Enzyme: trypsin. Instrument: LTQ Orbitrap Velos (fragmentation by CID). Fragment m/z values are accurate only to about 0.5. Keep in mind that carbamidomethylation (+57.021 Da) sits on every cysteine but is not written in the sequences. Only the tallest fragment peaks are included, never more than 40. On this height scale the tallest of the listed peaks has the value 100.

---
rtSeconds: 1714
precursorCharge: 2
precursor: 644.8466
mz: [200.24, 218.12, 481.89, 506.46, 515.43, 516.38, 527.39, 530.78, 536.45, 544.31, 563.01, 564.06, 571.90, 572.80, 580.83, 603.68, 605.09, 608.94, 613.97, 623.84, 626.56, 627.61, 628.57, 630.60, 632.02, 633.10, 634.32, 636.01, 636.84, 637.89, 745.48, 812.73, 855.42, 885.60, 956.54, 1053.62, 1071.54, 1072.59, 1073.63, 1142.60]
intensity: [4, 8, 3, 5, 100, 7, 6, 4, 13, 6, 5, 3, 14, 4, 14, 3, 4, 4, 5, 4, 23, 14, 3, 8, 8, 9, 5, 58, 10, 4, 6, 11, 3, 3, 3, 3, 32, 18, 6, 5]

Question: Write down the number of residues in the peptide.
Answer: The peptide has 12 residues.

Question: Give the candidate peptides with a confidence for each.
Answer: GSDKRPTLTDAK
How sure: 99%

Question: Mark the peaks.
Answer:
- 200.24: y2-H2O
- 218.12: y2
- 515.43: y9^2+
- 536.45: b10^2+
- 544.31: b5
- 571.90: b11^2+
- 636.01: p-H2O^2+
- 745.48: y7
- 855.42: b8
- 956.54: b9
- 1053.62: b10-H2O
- 1071.54: b10
- 1072.59: b10 isotope
- 1142.60: b11